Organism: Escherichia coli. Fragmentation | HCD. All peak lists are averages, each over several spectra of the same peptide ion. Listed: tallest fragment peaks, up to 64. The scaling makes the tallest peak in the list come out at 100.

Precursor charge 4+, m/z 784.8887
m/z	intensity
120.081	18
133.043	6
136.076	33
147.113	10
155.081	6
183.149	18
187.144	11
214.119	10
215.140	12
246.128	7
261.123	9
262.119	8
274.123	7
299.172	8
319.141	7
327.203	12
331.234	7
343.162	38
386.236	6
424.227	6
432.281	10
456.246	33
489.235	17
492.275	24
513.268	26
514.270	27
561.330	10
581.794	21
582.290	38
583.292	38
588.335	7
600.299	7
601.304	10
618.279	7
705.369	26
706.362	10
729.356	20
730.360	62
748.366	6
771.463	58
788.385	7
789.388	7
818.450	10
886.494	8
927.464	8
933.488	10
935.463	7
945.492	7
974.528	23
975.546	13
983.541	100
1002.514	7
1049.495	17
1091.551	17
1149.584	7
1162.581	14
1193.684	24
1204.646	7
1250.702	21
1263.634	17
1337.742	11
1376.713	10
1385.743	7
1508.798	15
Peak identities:
y1 +K: 147.113
y3 +AI: 331.234
y4 +T: 432.281
y5 +E: 561.330
y7 +PI: 771.463
y7 2+: 386.236
y8 +D: 886.494
y9 +P: 983.541
y9 2+: 492.275
y11 +PL: 1193.684
y12 +G: 1250.702
y13 +S: 1337.742
y15 +GN: 1508.798
y11-H2O 2+: 588.335
a2: 215.140
internal-CIG: 274.123
internal-GFN: 319.141
internal-NLV: 327.203
imm F: 120.081
imm C(cam): 133.043
imm Y: 136.076
Peptide: ELGFNLVGYGC(+57.02)TTCIGNSGPLPDPIETAIK
Conf.: 0.90
Alternative assignments: none found
Elemental formula: C138H218N34O45S2
Explained intensity: 38%
Source protein: Aconitate hydratase A (acnA, P25516)
Protein positions: 491-520
Order not shown by the fragments: E1-I15, G16-N17, P20-L21, P24-I25, A28-I29